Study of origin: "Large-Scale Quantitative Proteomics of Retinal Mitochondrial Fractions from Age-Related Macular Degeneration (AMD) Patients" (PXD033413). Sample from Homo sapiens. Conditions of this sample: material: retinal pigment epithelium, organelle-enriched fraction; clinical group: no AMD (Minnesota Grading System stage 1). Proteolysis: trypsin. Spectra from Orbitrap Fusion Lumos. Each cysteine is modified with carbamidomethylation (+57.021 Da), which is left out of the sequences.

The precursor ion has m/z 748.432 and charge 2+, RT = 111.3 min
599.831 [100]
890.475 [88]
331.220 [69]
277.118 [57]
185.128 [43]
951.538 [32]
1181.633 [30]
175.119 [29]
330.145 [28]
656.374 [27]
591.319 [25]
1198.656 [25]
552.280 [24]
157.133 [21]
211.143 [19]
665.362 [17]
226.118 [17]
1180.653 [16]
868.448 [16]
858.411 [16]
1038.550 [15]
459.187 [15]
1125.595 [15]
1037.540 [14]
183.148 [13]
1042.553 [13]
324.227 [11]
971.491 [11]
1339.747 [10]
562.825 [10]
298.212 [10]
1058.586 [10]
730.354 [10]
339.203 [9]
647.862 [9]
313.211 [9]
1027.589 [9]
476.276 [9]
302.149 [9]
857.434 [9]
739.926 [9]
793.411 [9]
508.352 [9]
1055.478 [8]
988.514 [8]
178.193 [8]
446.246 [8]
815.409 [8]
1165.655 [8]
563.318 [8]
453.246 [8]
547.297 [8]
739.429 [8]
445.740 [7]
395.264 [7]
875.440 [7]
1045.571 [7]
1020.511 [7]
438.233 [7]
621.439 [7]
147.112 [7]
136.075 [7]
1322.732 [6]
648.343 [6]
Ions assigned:
175.12,y1
331.22,y2
446.25,y3
547.30,y4
875.44,y7
988.51,y8
1198.66,y10
599.83,y10(2+)
656.37,y11(2+)
185.13,b2
298.21,b3
395.26,b4
508.35,b5
621.44,b6
1165.66,b11
313.21,y2-H2O
730.35,y6-NH3
857.43,y7-H2O
858.41,y7-NH3
971.49,y8-NH3
1180.65,y10-H2O
1181.63,y10-NH3
591.32,y10-NH3(2+)
647.86,y11-NH3(2+)
157.13,a2
739.43,prec-H2O(2+)
739.93,prec-NH3(2+)
183.15,int. LP-CO
211.14,int. LP
324.23,int. LLP
Match: ALLPLLQAETDRR [0.99]
Modifications: none
Theoretical neutral mass: 1494.8518 Da
Backbone bonds with an ion: 9 of 12
Taxon: Homo sapiens